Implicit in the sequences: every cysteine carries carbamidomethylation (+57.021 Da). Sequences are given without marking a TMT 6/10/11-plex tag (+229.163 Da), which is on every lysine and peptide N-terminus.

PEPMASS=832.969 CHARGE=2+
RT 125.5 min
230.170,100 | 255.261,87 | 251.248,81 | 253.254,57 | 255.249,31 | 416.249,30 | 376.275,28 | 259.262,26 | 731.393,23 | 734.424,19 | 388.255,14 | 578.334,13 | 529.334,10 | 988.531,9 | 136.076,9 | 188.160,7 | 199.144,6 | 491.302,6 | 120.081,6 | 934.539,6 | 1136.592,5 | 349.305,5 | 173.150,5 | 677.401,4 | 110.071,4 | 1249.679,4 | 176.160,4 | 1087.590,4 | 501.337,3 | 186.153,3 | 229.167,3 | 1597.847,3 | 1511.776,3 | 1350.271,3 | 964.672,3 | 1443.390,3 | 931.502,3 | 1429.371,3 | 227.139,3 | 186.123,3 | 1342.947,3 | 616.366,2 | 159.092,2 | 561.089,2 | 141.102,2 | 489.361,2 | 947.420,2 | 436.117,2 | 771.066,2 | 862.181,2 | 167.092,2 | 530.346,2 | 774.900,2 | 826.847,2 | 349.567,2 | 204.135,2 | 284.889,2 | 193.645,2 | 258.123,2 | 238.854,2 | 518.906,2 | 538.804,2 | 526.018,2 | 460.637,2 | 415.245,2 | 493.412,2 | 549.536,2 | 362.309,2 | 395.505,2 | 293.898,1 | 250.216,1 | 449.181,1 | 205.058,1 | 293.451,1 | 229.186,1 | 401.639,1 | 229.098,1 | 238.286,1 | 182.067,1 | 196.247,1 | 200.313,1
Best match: WISDTVGVSDK - 0.99
Modified residues: only the fixed ones
Chemical formula: C69[13C]8H123N15[15N]2O23
Bonds covered: 9 of 10
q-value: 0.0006
Protein's organism: Mytilus galloprovincialis
Neutral mass: 1663.923 Da
Residues the ladder does not order: T5-V6
Peaks accounted for:
230.170 whole tag
416.249 b1
376.275 y1
731.393 b4
734.424 y5
388.255 a1
578.334 y3
529.334 b2
988.531 b7
491.302 y2
934.539 y7
1136.592 y9
677.401 y4
1249.679 y10
1087.590 b8
501.337 a2
931.502 b6
616.366 b3
159.092 W immonium

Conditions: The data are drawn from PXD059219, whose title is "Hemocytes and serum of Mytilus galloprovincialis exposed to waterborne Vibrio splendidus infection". Species: Mytilus galloprovincialis. Sample conditions: run type: fraction series; material: hemocytes; tmt mix: 5 control and 5 Vibrio splendidus infected pools; fraction: high pH fraction 5. Proteins were digested with trypsin. Which instrument? LTQ Orbitrap Elite.